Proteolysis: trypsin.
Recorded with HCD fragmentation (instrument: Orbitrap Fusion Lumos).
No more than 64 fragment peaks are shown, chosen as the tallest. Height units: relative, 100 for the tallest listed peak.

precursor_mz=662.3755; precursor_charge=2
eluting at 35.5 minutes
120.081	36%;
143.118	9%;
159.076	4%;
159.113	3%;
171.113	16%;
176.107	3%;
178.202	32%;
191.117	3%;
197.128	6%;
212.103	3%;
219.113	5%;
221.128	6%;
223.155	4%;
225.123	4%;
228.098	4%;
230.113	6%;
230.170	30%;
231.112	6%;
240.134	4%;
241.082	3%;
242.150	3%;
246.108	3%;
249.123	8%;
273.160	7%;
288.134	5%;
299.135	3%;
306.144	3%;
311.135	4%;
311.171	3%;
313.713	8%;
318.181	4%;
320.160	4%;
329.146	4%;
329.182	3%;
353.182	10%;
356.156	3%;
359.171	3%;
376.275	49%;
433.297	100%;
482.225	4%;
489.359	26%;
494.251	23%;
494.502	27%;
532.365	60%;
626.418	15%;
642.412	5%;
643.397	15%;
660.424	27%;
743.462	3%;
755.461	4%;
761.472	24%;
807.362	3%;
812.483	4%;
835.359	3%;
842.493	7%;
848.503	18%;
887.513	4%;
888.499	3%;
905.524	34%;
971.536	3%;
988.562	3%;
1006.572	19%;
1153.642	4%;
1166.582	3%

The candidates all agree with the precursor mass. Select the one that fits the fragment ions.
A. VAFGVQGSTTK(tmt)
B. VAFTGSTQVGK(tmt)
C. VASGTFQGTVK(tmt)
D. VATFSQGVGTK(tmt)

Answer B: VAFTGSTQVGK(tmt).

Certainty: 99%
Peak identities: 120.08 is immonium F, 143.12 is a2, 159.08 is int TG, 171.11 is b2, 191.12 is int AF-CO, 212.10 is int TQ-H2O, 219.11 is int AF, 221.13 is int FT-CO, 228.10 is int TGS-H2O, 230.11 is int TQ, 230.17 is whole tag, 231.11 is int FT-H2O, 246.11 is int TGS, 249.12 is int FT, 288.13 is int FTG-H2O, 306.14 is int FTG, 311.17 is int TQV-H2O, 318.18 is b3, 320.16 is int AFT, 329.18 is int TQV, 376.28 is y1, 433.30 is y2, 532.37 is y3, 642.41 is y4-H2O, 643.40 is y4-NH3, 660.42 is y4, 743.46 is y5-H2O, 761.47 is y5, 848.50 is y6, 887.51 is y7-H2O, 888.50 is y7-NH3, 905.52 is y7, 988.56 is y8-H2O, 1006.57 is y8, 1153.64 is y9